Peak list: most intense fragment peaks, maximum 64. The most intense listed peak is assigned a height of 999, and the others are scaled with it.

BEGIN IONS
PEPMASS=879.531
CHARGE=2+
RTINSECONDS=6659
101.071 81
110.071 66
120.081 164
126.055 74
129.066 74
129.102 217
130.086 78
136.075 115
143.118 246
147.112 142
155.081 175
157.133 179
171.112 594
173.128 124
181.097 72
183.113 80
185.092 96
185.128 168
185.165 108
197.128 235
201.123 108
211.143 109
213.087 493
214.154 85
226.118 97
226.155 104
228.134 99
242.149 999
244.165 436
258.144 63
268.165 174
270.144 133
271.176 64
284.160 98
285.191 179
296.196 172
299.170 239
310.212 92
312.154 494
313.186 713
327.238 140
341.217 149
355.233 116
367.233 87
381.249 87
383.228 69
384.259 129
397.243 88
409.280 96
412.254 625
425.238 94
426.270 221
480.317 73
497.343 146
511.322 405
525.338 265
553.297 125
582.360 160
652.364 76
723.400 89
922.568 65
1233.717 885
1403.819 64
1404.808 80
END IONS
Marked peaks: 101.071 -> imm(Q) | 129.102 -> y1-H2O+ | 130.086 -> y1-NH3+ | 143.118 -> a2+ | 147.112 -> y1+ | 171.112 -> b2+ | 214.154 -> a3+ | 226.118 -> internal-APG | 226.155 -> y2-H2O+ | 242.149 -> b3+ | 244.165 -> y2+ | 268.165 -> internal-AVP | 299.170 -> internal-QVA | 312.154 -> internal-VPD | 313.186 -> internal-GAIA | 327.238 -> a4+ | 341.217 -> internal-VIQ | 355.233 -> b4+ | 381.249 -> internal-IAVP | 397.243 -> y4-NH3+ | 412.254 -> internal-IQVA | 425.238 -> internal-PDVI | 426.270 -> b5+ | 497.343 -> a6+ | 511.322 -> y5+ | 525.338 -> b6+ | 553.297 -> internal-PDVIQ | 582.360 -> y6+ | 652.364 -> internal-PDVIQV | 922.568 -> y9+ | 1233.717 -> y12+ | 1403.819 -> y14+
Candidates:
  IGAIAVPDVIQVAPGLPK (0.99)
Modifications: none | Chemical formula: C82H140N20O22 | Monoisotopic mass: 1757.0451 Da | Cleavages seen: 10 of 17 | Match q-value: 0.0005 | Protein match: Acetyl-coenzyme A synthetase (Bma-acs-19, A0A1P6BVP6) | Organism: Brugia malayi | Measured neutral mass: 1757.047 Da | Stretches of unproven order: I1-G2, P7-V9, I10-V12, P14-L16

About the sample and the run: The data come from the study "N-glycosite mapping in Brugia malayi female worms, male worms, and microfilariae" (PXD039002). Sample species: Brugia malayi. Proteins were subjected to digestion with trypsin. Measured on Q Exactive (HCD).